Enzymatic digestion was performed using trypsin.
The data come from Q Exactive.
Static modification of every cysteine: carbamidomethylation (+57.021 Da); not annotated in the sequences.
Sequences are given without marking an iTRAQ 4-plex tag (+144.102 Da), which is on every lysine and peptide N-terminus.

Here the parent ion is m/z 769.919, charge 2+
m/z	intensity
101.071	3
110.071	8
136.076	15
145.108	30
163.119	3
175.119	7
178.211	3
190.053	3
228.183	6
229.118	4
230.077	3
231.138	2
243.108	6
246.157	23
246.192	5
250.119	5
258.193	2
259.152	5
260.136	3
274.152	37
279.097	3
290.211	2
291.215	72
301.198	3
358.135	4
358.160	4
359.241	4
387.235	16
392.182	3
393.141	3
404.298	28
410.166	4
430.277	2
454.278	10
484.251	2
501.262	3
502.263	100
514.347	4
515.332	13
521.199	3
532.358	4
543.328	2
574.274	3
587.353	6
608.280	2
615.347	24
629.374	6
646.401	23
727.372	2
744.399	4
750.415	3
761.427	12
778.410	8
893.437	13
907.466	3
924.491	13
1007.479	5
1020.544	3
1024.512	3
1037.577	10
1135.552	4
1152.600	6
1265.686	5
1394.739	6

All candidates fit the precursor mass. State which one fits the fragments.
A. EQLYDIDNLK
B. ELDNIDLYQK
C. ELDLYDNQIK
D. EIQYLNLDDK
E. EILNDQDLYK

The answer is C, ELDLYDNQIK. How many b and y ions does each candidate match? 5 for A, 7 for B, 16 for C, 5 for D and 6 for E.

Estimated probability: 0.99
Interpreted peaks:
m/z 502.263: b3
m/z 291.215: y1
m/z 274.152: b1
m/z 145.108: cleaved tag
m/z 404.298: y2
m/z 615.347: b4
m/z 646.401: y4
m/z 246.157: a1
m/z 387.235: b2
m/z 136.076: imm Y
m/z 924.491: y6
m/z 893.437: b6
m/z 515.332: y3-NH3
m/z 761.427: y5
m/z 1037.577: y7
m/z 778.410: b5
m/z 587.353: a4
m/z 243.108: internal NQ
m/z 629.374: y4-NH3
m/z 1152.600: y8
m/z 1007.479: b7
m/z 1265.686: y9
m/z 744.399: y5-NH3
m/z 532.358: y3
m/z 358.135: internal DNQ
m/z 359.241: a2
m/z 229.118: internal LD
m/z 514.347: y3-H2O
m/z 393.141: internal YDN
m/z 750.415: a5
m/z 521.199: internal YDNQ
m/z 101.071: imm Q
m/z 230.077: internal DN
m/z 279.097: internal YD
m/z 1020.544: y7-NH3
m/z 907.466: y6-NH3
m/z 392.182: internal DLY
m/z 484.251: b3-H2O